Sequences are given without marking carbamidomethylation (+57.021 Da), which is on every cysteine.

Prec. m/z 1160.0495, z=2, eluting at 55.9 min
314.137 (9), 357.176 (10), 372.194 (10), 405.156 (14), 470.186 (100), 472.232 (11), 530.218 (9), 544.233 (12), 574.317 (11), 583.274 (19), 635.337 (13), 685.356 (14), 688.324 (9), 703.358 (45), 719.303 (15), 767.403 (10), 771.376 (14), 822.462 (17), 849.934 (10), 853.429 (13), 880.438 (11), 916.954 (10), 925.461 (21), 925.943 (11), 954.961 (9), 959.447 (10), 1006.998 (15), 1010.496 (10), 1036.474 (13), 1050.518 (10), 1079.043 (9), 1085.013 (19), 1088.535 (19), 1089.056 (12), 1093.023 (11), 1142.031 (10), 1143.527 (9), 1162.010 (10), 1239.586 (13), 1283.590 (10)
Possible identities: {"SLSTTNVFACSDRPTVIYSSN": 0.75, "anything else": 0.25}
Observed mass: 2318.084 Da
Annotated peaks:
314.137 9 n/a
357.176 10 n/a
372.194 10 n/a
405.156 14 n/a
470.186 100 y4+
472.232 11 b5-H2O+
530.218 9 n/a
544.233 12 n/a
574.317 11 n/a
583.274 19 y5+
635.337 13 n/a
685.356 14 b7-H2O+
688.324 9 n/a
703.358 45 b7+
719.303 15 n/a
767.403 10 n/a
771.376 14 n/a
822.462 17 n/a
849.934 10 n/a
853.429 13 n/a
880.438 11 y8+
916.954 10 b17-NH3++
925.461 21 b17++
925.943 11 n/a
954.961 9 n/a
959.447 10 n/a
1006.998 15 b18++
1010.496 10 n/a
1036.474 13 n/a
1050.518 10 b19++
1079.043 9 n/a
1085.013 19 b20-H2O++
1088.535 19 n/a
1089.056 12 n/a
1093.023 11 n/a
1142.031 10 n/a
1143.527 9 n/a
1162.010 10 n/a
1239.586 13 n/a
1283.590 10 n/a

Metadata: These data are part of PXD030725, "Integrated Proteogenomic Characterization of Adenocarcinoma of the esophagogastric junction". Sample organism: Homo sapiens. Conditions of this sample: material: esophagogastric junction tissue. Proteins were subjected to digestion with trypsin. The mass spectrometer used for acquisition was autoflex.